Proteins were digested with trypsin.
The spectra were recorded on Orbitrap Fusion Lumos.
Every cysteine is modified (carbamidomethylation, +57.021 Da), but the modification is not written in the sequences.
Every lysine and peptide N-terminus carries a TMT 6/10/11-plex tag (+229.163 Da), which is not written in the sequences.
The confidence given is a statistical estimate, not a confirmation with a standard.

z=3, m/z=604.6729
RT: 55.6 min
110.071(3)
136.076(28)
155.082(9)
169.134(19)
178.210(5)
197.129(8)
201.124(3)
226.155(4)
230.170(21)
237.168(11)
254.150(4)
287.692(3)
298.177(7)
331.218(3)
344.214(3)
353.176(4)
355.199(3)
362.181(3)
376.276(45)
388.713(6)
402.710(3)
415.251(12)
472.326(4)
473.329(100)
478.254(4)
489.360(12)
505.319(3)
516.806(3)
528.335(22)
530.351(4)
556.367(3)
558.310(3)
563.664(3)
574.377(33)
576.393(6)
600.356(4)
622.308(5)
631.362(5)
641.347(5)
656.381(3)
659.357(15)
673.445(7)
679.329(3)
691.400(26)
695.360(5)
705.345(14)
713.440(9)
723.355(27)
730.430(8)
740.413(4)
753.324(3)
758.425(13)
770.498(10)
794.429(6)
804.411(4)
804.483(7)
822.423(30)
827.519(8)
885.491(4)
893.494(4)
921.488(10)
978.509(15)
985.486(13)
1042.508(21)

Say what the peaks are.
- y1 +K, 376.276
- y2 +P, 473.329
- y2^2, 237.168
- y3 +T, 574.377
- y3^2, 287.692
- y4 +V, 673.445
- y5 +P, 770.498
- y6 +G, 827.519
- b1 +T, 331.218
- b2 +M[Oxidation], 478.254
- b4 +SG, 622.308
- b5 +T, 723.355
- b6 +V, 822.423
- b7 +Y, 985.486
- b8 +G, 1042.508
- y3-H2O, 556.367
- b4-CH4SO, 558.310
- b5-CH4SO, 659.357
- b5-H2O, 705.345
- b6-CH4SO, 758.425
- b6-H2O, 804.411
- b7-CH4SO, 921.488
- b8-CH4SO, 978.509
- a5, 695.360
- a6, 794.429
- int GP, 155.082
- int PV-CO, 169.134
- int PV, 197.129
- int TV, 201.124
- int GPV, 254.150
- int PVT, 298.177
- int GPVT, 355.199
- imm(Y), 136.076
- whole tag, 230.170

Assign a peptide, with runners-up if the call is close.
TM[Oxidation]SGTVYGPVTPK [firm, 99%]

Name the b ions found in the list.
b1, b2, b4, b5, b6, b7 and b8.

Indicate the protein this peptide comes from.
SRCR domain-containing protein (PRSS12, A0ABI7X0T3), residues 230 to 242.